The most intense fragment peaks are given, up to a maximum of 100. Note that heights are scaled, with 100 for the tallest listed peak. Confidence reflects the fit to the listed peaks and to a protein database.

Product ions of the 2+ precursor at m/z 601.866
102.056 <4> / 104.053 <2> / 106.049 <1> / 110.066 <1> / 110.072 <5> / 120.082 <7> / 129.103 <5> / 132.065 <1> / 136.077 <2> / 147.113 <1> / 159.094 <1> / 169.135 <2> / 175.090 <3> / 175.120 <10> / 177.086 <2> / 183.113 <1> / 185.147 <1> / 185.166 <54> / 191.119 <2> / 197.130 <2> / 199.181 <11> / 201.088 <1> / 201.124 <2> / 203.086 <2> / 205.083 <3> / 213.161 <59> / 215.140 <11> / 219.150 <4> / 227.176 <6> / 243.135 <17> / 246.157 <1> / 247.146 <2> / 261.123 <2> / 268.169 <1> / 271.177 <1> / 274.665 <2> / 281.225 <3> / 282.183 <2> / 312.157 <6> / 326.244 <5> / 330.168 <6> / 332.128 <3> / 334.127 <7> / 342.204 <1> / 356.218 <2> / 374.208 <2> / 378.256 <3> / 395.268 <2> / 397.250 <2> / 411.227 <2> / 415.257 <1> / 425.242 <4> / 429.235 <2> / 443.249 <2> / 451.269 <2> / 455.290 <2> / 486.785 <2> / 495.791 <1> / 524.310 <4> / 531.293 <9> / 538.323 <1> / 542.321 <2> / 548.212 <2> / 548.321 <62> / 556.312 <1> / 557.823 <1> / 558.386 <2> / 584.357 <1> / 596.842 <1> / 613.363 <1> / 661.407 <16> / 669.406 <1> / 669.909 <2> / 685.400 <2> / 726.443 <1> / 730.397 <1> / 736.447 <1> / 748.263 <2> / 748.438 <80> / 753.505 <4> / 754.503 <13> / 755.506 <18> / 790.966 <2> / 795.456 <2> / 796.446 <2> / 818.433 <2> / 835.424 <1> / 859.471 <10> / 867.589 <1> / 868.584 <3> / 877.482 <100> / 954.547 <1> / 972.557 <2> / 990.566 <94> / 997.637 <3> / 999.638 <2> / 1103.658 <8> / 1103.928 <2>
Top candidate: VLIESLPYLR, high, 99%
PTMs: none
Matched intensity: 78%
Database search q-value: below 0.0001
Taxon: Nitratidesulfovibrio vulgaris
Precursor neutral mass: 1201.717 Da
Order not fixed by the main ion series: Y8-L9
Labelled peaks: 175.120 = y1; 451.269 = y3; 548.321 = y4; 661.407 = y5; 748.438 = y6; 877.482 = y7; 990.566 = y8; 495.791 = y8++; 1103.658 = y9; 213.161 = b2; 326.244 = b3; 455.290 = b4; 542.321 = b5; 271.177 = y2-NH3; 531.293 = y4-NH3; 859.471 = y7-H2O; 972.557 = y8-H2O; 486.785 = y8-H2O++; 524.310 = b5-H2O; 185.166 = a2; 183.113 = SL-H2O internal; 199.181 = LI-CO internal; 201.124 = SL internal; 215.140 = IE-CO internal; 227.176 = LI internal; 243.135 = IE internal; 261.123 = PY internal; 312.157 = IES-H2O internal; 330.168 = IES internal; 356.218 = LIE internal; 374.208 = LPY internal; 102.056 = imm. E; 136.077 = imm. Y

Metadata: The study's record names Nitratidesulfovibrio vulgaris str. Hildenborough and Methanococcus maripaludis S2. The sample: material: whole cells; medium: CCMA medium, anaerobic, 37 °C; time: stationary phase. The protease here was trypsin. Mass spectrometer: Orbitrap Exploris 480. Fragmentation method: HCD.